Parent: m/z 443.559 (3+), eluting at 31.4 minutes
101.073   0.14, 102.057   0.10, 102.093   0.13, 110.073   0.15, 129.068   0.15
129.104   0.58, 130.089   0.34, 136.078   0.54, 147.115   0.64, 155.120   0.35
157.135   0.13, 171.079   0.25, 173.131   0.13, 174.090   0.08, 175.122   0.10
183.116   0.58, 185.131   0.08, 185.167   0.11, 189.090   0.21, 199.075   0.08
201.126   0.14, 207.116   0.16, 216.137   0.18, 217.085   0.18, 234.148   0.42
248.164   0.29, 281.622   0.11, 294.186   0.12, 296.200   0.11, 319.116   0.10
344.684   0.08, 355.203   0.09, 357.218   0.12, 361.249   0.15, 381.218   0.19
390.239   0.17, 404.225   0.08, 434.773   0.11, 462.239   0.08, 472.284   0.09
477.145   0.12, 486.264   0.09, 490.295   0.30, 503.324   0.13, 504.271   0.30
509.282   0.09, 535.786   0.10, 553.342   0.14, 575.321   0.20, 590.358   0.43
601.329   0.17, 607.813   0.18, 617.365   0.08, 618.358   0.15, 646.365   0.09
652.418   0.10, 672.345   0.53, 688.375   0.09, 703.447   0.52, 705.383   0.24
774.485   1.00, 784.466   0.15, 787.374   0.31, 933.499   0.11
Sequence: NSGHDISQELTK (firm)
PTMs: none; Molecular formula: C54H89N17O22; Intensity explained: 29%; Cleavages seen: 9 of 11
Labelled peaks: 101.07 imm. Q, 102.06 imm. E, 110.07 imm. H, 129.10 y1-H2O, 130.09 y1-NH3, 147.12 y1, 174.09 a2, 248.16 y2, 344.68 y6-NH3++, 361.25 y3, 472.28 y4-H2O, 490.30 y4, 535.79 y9++, 601.33 y5-NH3, 607.81 y11++, 618.36 y5, 705.38 y6, 933.50 y8

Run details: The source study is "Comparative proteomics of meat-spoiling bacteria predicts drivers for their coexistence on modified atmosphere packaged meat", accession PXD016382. The sample: material: bacterial cells; medium: meat simulation medium; time: exponential growth phase. Proteins were proteolysed with trypsin. Recorded with HCD fragmentation (instrument: Q Exactive HF-X).